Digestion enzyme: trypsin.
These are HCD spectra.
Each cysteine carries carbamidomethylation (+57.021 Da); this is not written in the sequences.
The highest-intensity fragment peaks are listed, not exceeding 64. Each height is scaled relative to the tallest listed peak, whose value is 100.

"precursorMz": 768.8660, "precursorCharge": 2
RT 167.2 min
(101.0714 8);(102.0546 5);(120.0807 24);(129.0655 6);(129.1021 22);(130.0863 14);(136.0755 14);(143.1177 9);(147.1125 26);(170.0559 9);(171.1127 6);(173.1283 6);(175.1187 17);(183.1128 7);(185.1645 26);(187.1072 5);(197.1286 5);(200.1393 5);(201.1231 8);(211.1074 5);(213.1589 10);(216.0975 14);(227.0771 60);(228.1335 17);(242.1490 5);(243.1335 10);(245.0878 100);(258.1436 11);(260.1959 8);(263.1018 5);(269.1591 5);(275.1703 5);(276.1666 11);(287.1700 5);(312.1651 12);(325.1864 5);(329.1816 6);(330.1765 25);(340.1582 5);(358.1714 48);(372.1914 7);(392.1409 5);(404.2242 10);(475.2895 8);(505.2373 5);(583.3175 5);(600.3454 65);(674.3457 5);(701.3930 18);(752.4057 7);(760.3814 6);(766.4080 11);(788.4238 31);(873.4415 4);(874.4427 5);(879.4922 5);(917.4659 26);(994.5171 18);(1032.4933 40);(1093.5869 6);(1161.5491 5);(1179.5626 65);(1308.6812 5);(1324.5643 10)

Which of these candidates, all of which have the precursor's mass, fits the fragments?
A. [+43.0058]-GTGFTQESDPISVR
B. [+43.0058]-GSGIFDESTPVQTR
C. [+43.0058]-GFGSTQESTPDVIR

B fits best. The b and y ion matches total 1 for A, 12 for B and 1 for C.

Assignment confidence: 0.99
Fragment assignments: {"175.1187": "y_1", "276.1666": "y_2", "404.2242": "y_3", "600.3454": "y_5", "701.3930": "y_6", "788.4238": "y_7", "917.4659": "y_8", "1032.4933": "y_9", "1179.5626": "y_10", "245.0878": "b_3", "358.1714": "b_4", "505.2373": "b_5", "583.3175": "y_5-17", "1161.5491": "y_10-18", "170.0559": "b_2-18", "227.0771": "b_3-18", "340.1582": "b_4-18", "330.1765": "a_4", "143.1177": "internal GI-28", "171.1127": "internal GI", "197.1286": "internal PV", "200.1393": "internal VQ-28", "228.1335": "internal VQ", "258.1436": "internal SGI", "263.1018": "internal FD", "325.1864": "internal PVQ", "329.1816": "internal VQT", "101.0714": "imm(Q)", "102.0546": "imm(E)", "120.0807": "imm(F)"}